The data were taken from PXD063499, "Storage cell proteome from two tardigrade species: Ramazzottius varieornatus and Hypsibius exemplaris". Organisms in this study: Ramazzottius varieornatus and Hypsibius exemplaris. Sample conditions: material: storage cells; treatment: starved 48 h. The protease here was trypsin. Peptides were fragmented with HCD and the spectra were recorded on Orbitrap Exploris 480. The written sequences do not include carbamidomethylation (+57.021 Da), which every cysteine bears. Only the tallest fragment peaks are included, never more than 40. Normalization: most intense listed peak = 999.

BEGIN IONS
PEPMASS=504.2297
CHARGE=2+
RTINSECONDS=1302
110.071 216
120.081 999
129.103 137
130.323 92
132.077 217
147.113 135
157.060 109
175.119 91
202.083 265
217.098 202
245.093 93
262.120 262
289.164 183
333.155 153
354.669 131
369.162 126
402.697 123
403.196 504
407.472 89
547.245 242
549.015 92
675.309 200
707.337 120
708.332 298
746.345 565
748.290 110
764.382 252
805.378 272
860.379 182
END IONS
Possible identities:
  FNAQEENR: very strong
Monoisotopic mass: 1006.4468 Da | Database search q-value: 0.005 | Protein's organism: Ramazzottius varieornatus | Cleavage: one end was not made by the enzyme
Peaks accounted for: {"y1": 175.119, "y2": 289.164, "y4": 547.245, "y5": 675.309, "y6": 746.345, "y7": 860.379, "b2": 262.120, "b3": 333.155, "b2-NH3": 245.093, "immonium F": 120.081}